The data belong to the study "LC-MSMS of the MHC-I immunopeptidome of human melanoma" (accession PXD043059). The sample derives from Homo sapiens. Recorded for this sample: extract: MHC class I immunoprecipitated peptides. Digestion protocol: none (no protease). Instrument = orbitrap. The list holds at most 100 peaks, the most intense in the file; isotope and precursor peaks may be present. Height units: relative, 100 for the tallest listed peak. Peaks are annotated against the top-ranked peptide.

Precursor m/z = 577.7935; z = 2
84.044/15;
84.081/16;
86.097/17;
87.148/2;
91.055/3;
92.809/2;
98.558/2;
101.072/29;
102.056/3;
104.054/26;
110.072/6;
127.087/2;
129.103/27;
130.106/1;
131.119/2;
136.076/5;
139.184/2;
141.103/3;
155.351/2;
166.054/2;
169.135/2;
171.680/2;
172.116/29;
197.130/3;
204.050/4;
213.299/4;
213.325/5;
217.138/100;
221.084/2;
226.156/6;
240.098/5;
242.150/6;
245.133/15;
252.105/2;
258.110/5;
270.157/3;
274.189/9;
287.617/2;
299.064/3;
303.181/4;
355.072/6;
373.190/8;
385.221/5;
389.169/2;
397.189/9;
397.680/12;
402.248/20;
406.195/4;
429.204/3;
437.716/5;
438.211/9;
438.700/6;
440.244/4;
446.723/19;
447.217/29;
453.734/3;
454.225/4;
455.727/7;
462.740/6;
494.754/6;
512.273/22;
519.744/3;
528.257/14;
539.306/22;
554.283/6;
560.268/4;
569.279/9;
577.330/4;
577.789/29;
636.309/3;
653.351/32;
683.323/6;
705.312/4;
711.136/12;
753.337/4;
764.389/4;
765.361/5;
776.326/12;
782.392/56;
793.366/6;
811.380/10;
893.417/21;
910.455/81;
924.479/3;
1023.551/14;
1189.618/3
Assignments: y2 274.19, y3 402.25, y4 539.31, y4^2 270.16, y5 653.35, y6 782.39, y7 910.46, y7^2 455.73, y8^2 512.27, b2 245.13, b3 373.19, b6 753.34, y3-NH3 385.22, y6-H2O 764.39, y6-NH3 765.36, y7-NH3 893.42, y7-H2O^2 446.72, y7-NH3^2 447.22, a2 217.14, precursor-NH3^2 569.28, precursor^2 577.79, int(QE-H2O) 240.10, int(LQ) 242.15, int(QE) 258.11, E-H2O immonium 84.04, L/I immonium 86.10, Q immonium 101.07, E immonium 102.06, M immonium 104.05, H immonium 110.07
Rank 1: MLQENHQRV
Chance of being right: 0.99
Elemental formula: C47H79N17O15S
Explained intensity: 66%
From protein: V-type proton ATPase subunit H (ATP6V1H, Q9UI12)
Protein positions: 100-108
Precursor neutral mass: 1153.572 Da